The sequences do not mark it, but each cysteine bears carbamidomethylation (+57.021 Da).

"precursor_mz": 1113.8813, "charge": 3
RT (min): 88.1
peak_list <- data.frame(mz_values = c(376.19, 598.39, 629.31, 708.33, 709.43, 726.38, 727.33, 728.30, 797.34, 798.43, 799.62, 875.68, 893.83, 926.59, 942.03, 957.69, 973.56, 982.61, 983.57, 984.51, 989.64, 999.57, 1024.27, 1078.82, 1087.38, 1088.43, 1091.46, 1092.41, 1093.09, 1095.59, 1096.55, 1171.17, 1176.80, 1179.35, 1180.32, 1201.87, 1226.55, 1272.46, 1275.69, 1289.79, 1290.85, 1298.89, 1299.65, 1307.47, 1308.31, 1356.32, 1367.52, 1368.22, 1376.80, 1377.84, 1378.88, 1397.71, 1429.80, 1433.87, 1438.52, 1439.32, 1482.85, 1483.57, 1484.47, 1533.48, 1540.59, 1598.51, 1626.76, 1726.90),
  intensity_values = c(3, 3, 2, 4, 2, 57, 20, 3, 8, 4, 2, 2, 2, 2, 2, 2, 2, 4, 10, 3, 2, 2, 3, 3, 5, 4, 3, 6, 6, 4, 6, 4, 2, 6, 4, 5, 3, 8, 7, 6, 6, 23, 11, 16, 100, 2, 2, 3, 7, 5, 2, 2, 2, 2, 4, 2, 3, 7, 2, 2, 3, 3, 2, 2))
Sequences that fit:
#1 M[Oxidation]IMTNPIATGKDPTFDTITYEWAPPGVTQK	fair, 65%
#2 MIM[Oxidation]TNPIATGKDPTFDTITYEWAPPGVTQK	speculative, 35%
Observed mass: 3338.622 Da
Annotation (best match): 376.19 y3, 629.31 y6, 726.38 y7, 727.33 y7 M+1, 797.34 y8, 798.43 y8 M+1, 973.56 b18-H2O++, 982.61 b18++, 983.57 y9, 984.51 y9 M+1, 989.64 b9, 1095.59 y10-NH3, 1179.35 b21++, 1226.55 y22++, 1275.69 y11, 1289.79 b12, 1298.89 b23-H2O++, 1307.47 b23++, 1356.32 b24++, 1367.52 y25++, 1376.80 y12, 1377.84 y12 M+1, 1482.85 b27++, 1533.48 b28++, 1540.59 y28++

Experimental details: Protein cleavage by trypsin. Fragment masses are of low resolution, good to about 0.5 m/z.